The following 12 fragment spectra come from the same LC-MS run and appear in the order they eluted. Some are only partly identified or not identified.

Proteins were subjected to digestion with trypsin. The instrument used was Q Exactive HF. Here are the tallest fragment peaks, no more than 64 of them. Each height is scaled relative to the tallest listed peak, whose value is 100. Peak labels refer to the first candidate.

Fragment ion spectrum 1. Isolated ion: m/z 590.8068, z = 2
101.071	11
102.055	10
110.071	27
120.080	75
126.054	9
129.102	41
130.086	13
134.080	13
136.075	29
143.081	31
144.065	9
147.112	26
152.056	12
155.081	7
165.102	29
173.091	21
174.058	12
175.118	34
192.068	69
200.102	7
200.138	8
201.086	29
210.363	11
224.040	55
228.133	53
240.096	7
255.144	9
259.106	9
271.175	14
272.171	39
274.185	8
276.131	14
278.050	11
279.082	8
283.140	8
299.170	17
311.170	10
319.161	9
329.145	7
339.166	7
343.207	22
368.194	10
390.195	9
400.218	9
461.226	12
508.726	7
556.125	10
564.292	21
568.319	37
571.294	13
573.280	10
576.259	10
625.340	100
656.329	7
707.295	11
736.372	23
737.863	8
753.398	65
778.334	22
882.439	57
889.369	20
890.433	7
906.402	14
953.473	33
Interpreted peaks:
- y6, 625.340
- y7, 753.398
- y8, 882.439
- b3, 228.133
- y2, 272.171
- y5, 568.319
- y1, 175.118
- y9, 953.473
- y7-NH3, 736.372
- y3, 343.207
- b4, 299.170
- a4, 271.175
- Imm-Q, 101.071
- Imm-E, 102.055
- y2-NH3, 255.144
- a3, 200.138
- int(QGP), 283.140
- int(AEQ), 329.145
Suggested sequence: GGLAEQGPQAPR - near certain, 99%
Precursor mass error: -0.5 ppm | Matched intensity: 40% | Bond coverage: 8 of 11 | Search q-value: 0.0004
Another precursor seems to contribute: FQQAMDAAGDK (2+, m/z 591.27): y1 147.112, b2 276.131, y3 319.161, y4 390.195, y6 576.259, y8 778.334

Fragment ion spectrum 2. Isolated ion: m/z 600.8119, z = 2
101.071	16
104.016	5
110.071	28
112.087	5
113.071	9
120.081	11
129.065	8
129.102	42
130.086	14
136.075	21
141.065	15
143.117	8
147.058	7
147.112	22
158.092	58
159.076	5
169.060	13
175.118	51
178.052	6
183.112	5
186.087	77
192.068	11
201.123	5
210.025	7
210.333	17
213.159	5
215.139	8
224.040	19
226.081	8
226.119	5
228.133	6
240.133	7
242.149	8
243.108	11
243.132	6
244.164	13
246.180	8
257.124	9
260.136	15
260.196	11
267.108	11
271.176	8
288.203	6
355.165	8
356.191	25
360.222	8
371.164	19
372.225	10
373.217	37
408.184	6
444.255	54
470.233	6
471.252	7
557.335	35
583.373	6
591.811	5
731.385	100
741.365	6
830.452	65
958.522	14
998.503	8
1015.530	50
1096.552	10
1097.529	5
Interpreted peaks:
- y6, 731.385
- b2, 186.087
- y7, 830.452
- a2, 158.092
- y4, 444.255
- y1, 175.118
- y9, 1015.530
- y3, 373.217
- y5, 557.335
- y3-NH3, 356.191
- b4, 371.164
- Imm-Q, 101.071
- b2-NH3, 169.060
- b3, 243.108
- int(AGQ), 257.124
- b3-NH3, 226.081
- int(AG), 129.065
- y9-NH3, 998.503
- int(QV), 228.133
- b5, 470.233
- Imm-R-NH3, 112.087
Suggested sequence: NAGQVC[+71.0371]IAPTR - very likely, 90%

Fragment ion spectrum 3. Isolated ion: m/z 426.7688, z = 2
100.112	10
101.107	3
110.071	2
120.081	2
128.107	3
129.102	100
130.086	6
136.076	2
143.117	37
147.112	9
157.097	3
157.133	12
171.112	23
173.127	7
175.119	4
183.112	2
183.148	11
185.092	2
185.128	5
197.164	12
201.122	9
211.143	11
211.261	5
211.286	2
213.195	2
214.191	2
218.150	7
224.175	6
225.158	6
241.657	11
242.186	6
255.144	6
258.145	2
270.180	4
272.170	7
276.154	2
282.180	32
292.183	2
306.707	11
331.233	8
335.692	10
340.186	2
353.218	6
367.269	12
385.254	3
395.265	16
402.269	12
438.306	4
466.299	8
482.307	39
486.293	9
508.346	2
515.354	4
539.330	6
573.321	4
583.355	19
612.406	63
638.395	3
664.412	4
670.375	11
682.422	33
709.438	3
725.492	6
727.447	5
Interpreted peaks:
- y4, 482.307
- a2, 143.117
- y6, 682.422
- b2, 171.112
- y5, 583.355
- y4²⁺, 241.657
- y2, 272.170
- y2-NH3, 255.144
- a3, 242.186
- b4-H2O, 353.218
- y1, 175.119
- y6-H2O, 664.412
- b3, 270.180
- y3, 385.254
- y5²⁺, 292.183
Suggested sequence: AVVTPLPR - near certain, 99%
Precursor mass error: +0.2 ppm | Matched intensity: 30% | Bond coverage: 6 of 7 | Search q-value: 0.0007
Another precursor seems to contribute: KLPLAIAK (2+, m/z 427.30): y1 147.112, y2 218.150, y3 331.233, y4 402.269, y5 515.354, y6 612.406, y7 725.492

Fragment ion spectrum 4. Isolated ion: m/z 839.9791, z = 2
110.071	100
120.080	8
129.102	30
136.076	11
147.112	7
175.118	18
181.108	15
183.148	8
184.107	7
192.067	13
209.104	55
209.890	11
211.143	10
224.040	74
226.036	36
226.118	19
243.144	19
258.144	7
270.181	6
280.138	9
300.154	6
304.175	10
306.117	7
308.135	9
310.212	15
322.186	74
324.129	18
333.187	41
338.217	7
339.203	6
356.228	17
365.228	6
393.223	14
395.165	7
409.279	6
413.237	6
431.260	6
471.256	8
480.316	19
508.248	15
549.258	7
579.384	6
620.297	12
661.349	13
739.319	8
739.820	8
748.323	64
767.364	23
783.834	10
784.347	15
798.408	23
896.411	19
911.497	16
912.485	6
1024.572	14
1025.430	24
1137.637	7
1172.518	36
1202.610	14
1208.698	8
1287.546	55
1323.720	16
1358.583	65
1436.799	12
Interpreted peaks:
- Imm-H, 110.071
- y1-H2O, 129.102
- y7, 798.408
- b2, 243.144
- b2-NH3, 226.118
- b3, 356.228
- y12, 1323.720
- y8, 911.497
- y9, 1024.572
- y6, 661.349
- y13, 1436.799
- y11, 1208.698
- b4, 471.256
- y2-NH3, 258.144
- y1, 147.112
- b3-H2O, 338.217
- int(LDA), 300.154
- b3-NH3, 339.203
- int(LDAL), 413.237
Suggested sequence: NKLDALLIHSGELQK - near certain, 99%
Precursor mass error: +1.4 ppm | Matched intensity: 27% | Bond coverage: 8 of 14 | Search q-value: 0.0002

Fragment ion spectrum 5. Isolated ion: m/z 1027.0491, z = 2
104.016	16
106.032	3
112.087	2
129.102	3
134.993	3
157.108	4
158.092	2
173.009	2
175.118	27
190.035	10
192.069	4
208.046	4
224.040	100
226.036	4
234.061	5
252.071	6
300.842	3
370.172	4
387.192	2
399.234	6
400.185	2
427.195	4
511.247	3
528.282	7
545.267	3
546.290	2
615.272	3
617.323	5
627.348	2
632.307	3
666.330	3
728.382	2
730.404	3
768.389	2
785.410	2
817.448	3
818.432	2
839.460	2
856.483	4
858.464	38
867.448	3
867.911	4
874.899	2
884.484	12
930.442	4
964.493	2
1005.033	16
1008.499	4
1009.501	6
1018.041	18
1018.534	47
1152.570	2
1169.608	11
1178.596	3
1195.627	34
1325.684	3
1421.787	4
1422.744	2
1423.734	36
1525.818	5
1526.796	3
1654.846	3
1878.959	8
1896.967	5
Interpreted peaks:
- precursor-NH3²⁺, 1018.534
- y8, 858.464
- b11, 1195.627
- y1, 175.118
- precursor-H2O²⁺, 1018.041
- b8, 884.484
- y11, 1169.608
- b18, 1878.959
- b4, 528.282
- b3, 399.234
- y15, 1525.818
- y18, 1896.967
- y1-H2O, 157.108
- y3-NH3, 370.172
- y4-NH3, 427.195
- a8, 856.483
- b13, 1421.787
- b8-NH3, 867.448
- y16, 1654.846
- b4-NH3, 511.247
- y13, 1325.684
- y6-NH3, 615.272
- b11-NH3, 1178.596
- y6, 632.307
- y5, 545.267
- b5, 627.348
- b7, 785.410
- y11-NH3, 1152.570
- b6, 728.382
- b7-NH3, 768.389
- y3, 387.192
- y1-NH3, 158.092
- Imm-R-NH3, 112.087
- b9-NH3, 964.493
Suggested sequence: RIEEVTGVPVDIISTGPDR - near certain, 99%
Precursor mass error: -0.7 ppm | Matched intensity: 52% | Bond coverage: 12 of 18 | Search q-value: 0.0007

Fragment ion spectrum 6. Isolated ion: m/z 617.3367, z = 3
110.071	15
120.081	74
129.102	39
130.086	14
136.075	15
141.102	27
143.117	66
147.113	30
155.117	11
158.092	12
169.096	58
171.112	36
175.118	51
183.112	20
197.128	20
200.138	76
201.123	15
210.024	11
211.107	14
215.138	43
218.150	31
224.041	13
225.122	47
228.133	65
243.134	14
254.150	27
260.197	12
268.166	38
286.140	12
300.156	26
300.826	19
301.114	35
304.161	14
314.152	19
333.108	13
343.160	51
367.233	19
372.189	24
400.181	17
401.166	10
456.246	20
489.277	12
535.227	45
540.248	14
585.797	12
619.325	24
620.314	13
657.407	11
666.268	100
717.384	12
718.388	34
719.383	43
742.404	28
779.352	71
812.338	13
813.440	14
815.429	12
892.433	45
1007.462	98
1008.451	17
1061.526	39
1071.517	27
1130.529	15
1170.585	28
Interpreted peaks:
- b2-H2O, 225.122
- y14²⁺, 719.383
- a2, 215.138
- y1-H2O, 129.102
- y1, 147.113
- y11, 1170.585
- y10, 1071.517
- b3, 300.156
- Imm-H, 110.071
- b2, 243.134
- y1-NH3, 130.086
- y11²⁺, 585.797
- y2, 260.197
Suggested sequence: ELGIPAVVGC[+71.0371]GHATDVLK - very likely, 90%

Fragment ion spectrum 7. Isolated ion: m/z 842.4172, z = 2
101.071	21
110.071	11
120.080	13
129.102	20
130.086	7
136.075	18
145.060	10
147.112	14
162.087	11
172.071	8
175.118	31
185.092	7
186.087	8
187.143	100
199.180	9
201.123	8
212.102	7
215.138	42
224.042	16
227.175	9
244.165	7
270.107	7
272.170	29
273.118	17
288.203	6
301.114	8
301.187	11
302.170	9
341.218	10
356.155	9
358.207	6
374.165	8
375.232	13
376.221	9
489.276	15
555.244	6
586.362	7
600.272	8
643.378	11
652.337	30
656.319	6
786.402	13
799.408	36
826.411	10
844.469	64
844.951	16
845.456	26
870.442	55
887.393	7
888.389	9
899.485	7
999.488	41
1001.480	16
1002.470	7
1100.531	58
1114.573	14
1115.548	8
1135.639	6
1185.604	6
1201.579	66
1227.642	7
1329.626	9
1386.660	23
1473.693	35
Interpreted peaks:
- y9, 999.488
- y1-H2O, 129.102
- Imm-Y, 136.075
- b3, 273.118
- y1, 147.112
- y1-NH3, 130.086
- b6-NH3, 555.244
Suggested sequence: ASNGEIILASEMYASK - toss-up, 60%

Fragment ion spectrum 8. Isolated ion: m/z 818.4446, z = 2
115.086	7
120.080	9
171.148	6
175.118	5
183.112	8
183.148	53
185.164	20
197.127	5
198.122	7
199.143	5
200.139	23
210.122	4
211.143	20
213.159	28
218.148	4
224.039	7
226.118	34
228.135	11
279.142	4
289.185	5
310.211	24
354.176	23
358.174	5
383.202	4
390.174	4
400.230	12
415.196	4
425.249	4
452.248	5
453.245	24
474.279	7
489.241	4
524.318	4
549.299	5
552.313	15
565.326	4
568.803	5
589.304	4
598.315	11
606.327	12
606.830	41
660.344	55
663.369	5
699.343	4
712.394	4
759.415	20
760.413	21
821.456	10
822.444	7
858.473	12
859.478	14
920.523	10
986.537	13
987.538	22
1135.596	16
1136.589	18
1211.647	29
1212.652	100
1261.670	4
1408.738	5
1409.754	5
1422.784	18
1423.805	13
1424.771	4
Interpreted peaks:
- a2, 200.139
- b2, 228.135
- y9, 920.523
- y8, 821.456
- Imm-F, 120.080
- b3-NH3, 358.174
- y4, 452.248
- y14+i, 1409.754
- y14, 1408.738
- y3, 289.185
- b2-H2O, 210.122
- b7-NH3, 699.343
- y13, 1261.670
- y5, 565.326
- b5, 489.241
- b4-NH3, 415.196
- y2, 218.148
Suggested sequence: QVFGGQVVGQALYAAK - likely, 65%; else QVFGGQVVGQAIYAAK - long shot, 20%

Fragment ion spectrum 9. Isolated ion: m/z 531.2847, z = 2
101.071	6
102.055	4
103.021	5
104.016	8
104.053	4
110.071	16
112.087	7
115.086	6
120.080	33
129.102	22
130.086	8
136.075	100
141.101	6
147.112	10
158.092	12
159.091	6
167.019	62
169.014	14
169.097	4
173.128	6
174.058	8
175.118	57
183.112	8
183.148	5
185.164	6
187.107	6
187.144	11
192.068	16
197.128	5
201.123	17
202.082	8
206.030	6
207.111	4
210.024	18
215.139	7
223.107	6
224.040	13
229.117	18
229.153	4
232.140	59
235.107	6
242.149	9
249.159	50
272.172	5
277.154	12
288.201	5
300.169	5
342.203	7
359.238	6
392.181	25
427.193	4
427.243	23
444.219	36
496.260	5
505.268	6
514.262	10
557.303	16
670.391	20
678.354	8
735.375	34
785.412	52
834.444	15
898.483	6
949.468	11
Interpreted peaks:
- Imm-Y, 136.075
- y2, 232.140
- y1, 175.118
- y7, 785.412
- a2, 249.159
- y4, 444.219
- b3, 392.181
- y6, 670.391
- int(LD), 229.117
- int(LD-CO), 201.123
- y5, 557.303
- b2, 277.154
- y1-NH3, 158.092
- Imm-R-NH3, 112.087
- int(LDL), 342.203
- b4, 505.268
- y4-NH3, 427.193
Suggested sequence: YLDLLPDGR - near certain, 98%
Precursor mass error: -0.4 ppm | Matched intensity: 50% | Bond coverage: 6 of 8

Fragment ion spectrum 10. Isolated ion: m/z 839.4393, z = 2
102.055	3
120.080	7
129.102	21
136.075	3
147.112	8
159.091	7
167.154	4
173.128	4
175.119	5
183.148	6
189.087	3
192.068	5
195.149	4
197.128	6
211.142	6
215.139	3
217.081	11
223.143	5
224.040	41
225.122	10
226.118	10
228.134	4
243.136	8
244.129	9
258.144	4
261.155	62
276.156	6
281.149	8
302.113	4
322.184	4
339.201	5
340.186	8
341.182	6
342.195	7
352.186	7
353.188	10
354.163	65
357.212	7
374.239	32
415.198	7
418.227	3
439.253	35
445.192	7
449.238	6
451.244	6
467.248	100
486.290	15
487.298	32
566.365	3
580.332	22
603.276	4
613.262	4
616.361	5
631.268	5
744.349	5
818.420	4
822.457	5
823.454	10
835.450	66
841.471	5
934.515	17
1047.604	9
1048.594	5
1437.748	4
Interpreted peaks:
- y7, 835.450
- y8, 934.515
- b2, 217.081
- y9, 1047.604
- b4, 445.192
- Imm-W, 159.091
- b5, 631.268
- y1, 175.119
- b6, 744.349
- a5, 603.276
- y7-NH3, 818.420
- b5-H2O, 613.262
- y7²⁺, 418.227
- a2, 189.087
- Imm-E, 102.055
Suggested sequence: SELDWLVPHQANLR - very likely, 90%
Precursor mass error: +0.4 ppm | Matched intensity: 19% | Bond coverage: 6 of 13 | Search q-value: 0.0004

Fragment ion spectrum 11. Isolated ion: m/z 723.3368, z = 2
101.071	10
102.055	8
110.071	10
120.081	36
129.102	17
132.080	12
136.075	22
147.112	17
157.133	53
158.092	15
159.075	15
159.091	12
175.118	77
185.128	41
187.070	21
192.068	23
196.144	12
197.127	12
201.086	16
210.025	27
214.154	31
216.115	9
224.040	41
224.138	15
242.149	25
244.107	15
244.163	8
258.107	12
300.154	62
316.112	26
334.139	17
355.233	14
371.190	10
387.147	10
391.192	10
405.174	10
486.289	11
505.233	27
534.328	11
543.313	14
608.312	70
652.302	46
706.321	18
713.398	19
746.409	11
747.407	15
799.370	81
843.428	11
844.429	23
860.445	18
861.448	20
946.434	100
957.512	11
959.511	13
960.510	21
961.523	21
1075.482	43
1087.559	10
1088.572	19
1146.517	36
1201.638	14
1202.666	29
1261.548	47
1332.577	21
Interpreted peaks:
- y7, 946.434
- y6, 799.370
- y1, 175.118
- b3, 300.154
- a2, 157.133
- y10, 1261.548
- y5, 652.302
- y8, 1075.482
- b2, 185.128
- y9, 1146.517
- Imm-F, 120.081
- y4, 505.233
- int(DAE), 316.112
- int(AD), 187.070
- y11, 1332.577
- int(AE), 201.086
- int(AD-CO), 159.075
- y1-NH3, 158.092
- int(ADA), 258.107
- int(ADAE), 387.147
- b4, 371.190
- y3, 391.192
- Imm-E, 102.055
Suggested sequence: LADAEFFFNTDR - near certain, 99%
Precursor mass error: -2.2 ppm | Matched intensity: 52% | Bond coverage: 10 of 11 | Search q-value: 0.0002

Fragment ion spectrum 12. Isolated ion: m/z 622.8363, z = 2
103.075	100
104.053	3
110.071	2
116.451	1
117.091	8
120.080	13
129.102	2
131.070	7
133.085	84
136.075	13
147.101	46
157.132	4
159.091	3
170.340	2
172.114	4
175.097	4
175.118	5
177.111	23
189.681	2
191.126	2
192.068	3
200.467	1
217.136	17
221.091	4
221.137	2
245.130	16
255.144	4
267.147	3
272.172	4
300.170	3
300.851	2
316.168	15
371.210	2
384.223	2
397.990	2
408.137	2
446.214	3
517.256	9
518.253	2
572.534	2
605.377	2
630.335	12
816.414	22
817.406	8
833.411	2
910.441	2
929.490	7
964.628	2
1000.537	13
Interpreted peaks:
- y6, 816.414
- a2, 217.136
- b2, 245.130
- b3, 316.168
- y8, 1000.537
- y5, 630.335
- y4, 517.256
- y7, 929.490
- y1, 175.118
- y2, 272.172
- y2-NH3, 255.144
- y3, 446.214
- Imm-W, 159.091
- Imm-M, 104.053
Suggested sequence: MLAIWLAC[+71.0371]PR - very likely, 90%